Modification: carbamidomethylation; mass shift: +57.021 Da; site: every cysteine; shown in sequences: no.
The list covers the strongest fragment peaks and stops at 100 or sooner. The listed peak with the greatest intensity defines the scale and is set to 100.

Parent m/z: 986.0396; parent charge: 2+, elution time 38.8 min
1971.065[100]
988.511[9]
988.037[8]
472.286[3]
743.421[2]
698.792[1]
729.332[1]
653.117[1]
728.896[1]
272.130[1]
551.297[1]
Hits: {"AVLPTGASVVAFDRDPTVR": "60%"}
Neutral mass: 1970.065 Da
Fragment assignments:
472.286 y4
743.421 y6
1971.065 parent

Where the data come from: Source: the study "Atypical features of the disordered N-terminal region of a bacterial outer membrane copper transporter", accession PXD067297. The sample comes from Caulobacter vibrioides NA1000. The peptides result from digestion with trypsin. The instrument used was timsTOF Pro.